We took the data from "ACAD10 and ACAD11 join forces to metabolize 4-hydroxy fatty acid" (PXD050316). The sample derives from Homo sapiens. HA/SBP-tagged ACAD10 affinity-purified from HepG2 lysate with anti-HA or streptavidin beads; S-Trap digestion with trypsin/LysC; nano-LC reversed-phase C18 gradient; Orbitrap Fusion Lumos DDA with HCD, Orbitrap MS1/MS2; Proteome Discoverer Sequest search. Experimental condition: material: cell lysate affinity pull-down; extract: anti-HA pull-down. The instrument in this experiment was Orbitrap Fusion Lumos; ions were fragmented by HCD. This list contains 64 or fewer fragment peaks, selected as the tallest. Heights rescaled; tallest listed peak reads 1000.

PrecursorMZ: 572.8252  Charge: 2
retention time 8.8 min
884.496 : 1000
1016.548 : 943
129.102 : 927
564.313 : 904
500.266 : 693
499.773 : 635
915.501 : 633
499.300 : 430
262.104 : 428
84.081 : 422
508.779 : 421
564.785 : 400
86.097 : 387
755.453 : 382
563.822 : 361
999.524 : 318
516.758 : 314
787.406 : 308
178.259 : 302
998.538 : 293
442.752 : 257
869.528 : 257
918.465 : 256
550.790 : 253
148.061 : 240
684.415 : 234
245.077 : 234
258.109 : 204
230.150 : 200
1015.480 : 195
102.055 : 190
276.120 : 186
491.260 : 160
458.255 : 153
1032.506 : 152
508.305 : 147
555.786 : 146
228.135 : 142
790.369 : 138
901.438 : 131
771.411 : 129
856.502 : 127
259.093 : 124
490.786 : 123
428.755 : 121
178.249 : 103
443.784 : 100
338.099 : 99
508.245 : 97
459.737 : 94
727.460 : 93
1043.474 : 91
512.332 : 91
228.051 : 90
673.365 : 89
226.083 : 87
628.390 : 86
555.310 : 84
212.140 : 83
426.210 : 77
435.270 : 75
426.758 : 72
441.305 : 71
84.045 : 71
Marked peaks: 84.045 Imm-E-H2O, 84.081 Imm-K-NH3, 86.097 Imm-L/I, 102.055 Imm-E, 148.061 y1, 212.140 b2-H2O, 228.135 b4-NH3(2+), 230.150 b2, 258.109 y2-H2O, 259.093 y2-NH3, 276.120 y2, 426.758 b7-NH3(2+), 435.270 b7(2+), 458.255 y7(2+), 490.786 b8-NH3(2+), 499.300 b8(2+), 499.773 y8-H2O(2+), 500.266 y8-NH3(2+), 508.779 y8(2+), 512.332 internal KNRL, 563.822 precursor-H2O(2+), 564.313 precursor-NH3(2+), 628.390 b5, 673.365 y5, 787.406 y6, 869.528 b7, 915.501 y7, 998.538 y8-H2O, 999.524 y8-NH3, 1016.548 y8
Candidates:
1) KTKNRLQQE [0.99]
Modifications: none | Chemical formula: C47H85N17O16 | Theoretical neutral mass: 1143.6360 Da | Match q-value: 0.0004 | Measured neutral mass: 1143.636 Da | Residues the ladder does not order: L6-Q7